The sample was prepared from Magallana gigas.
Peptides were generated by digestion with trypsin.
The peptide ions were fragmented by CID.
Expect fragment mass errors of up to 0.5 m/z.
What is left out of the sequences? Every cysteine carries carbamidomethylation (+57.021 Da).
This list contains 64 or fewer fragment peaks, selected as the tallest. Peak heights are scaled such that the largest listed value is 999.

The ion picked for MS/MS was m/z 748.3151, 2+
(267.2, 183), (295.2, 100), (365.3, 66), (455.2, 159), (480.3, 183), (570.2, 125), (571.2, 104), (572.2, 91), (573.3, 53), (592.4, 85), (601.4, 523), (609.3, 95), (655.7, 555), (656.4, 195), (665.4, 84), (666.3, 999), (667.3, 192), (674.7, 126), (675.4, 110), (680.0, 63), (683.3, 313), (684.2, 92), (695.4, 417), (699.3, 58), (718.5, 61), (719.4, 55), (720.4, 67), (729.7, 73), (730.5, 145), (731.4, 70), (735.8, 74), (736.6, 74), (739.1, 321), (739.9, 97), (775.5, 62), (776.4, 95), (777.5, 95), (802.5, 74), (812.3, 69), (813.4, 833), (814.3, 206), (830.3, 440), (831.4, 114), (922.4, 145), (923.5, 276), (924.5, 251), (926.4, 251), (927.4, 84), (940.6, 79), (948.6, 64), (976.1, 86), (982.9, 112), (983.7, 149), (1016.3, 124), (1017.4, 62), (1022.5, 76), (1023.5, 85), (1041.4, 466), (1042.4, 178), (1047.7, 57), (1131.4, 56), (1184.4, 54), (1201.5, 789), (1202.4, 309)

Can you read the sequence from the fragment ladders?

Precursor m/z = 748.3151, charge = 2+, neutral mass = 1494.616 Da.

y-ion ladder, read starting at the C-terminus, from H2O plus a proton (19.018):
y? 365.3: +346.3 = a gap (could be C(+57.02) + W, in either order)
y? 480.3: +115.0 = D
y? 609.3: +129.0 = E
y? 666.3: +57.0 = G
y? 813.4: +147.1 = F
y? 926.4: +113.0 = L/I
y? 1041.4: +115.0 = D
y? 1201.5: +160.1 = C(+57.02)
From the final y ion to the full peptide (MH+): 294.1 = a gap (could be F + F, or F + M(+15.99), or M + Y, or M(+15.99) + M(+15.99), in either order)

b series, N-terminal end first, starting from the mass of a proton (1.007):
b2 295.2: +294.2 = a gap (could be F + F, or F + M(+15.99), or M + Y, or M(+15.99) + M(+15.99), in either order)
b3 455.2: +160.0 = C(+57.02)
b4 570.2: +115.0 = D
b5 683.3: +113.1 = L/I
b6 830.3: +147.0 = F
b? 1016.3: +186.0 = a gap (could be W, or A + D, or E + G, or S + V, in either order)
b? 1131.4: +115.1 = D
Gap between the last b ion and the whole peptide (MH+, less water): 346.2 = a gap (could be C(+57.02) + W, in either order)

Result: [294.2 Da]CDLFGED[346.3 Da], incomplete where a mass is shown. I and L are not distinguished.

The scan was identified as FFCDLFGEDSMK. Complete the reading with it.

- FF: calculated 294.137, observed 294.2
- SMK: calculated 346.167, observed 346.3
The whole peptide comes to 1494.616 Da, against 1494.616 measured.

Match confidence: almost certain
Fragment assignments:
- a2, 267.2
- b2, 295.2
- y3, 365.3
- b3, 455.2
- y4, 480.3
- b4, 570.2
- y10 2+, 601.4
- y5, 609.3
- b5-H2O, 665.4
- y6, 666.3
- y6 isotope, 667.3
- b5, 683.3
- b5 isotope, 684.2
- precursor-H2O 2+, 739.1
- b6-H2O, 812.3
- y7, 813.4
- y7 isotope, 814.3
- b6, 830.3
- b6 isotope, 831.4
- y8, 926.4
- y8 isotope, 927.4
- b8, 1016.3
- b8 isotope, 1017.4
- y9-H2O, 1023.5
- y9, 1041.4
- y9 isotope, 1042.4
- b9, 1131.4
- y10-NH3, 1184.4
- y10, 1201.5
- y10 isotope, 1202.4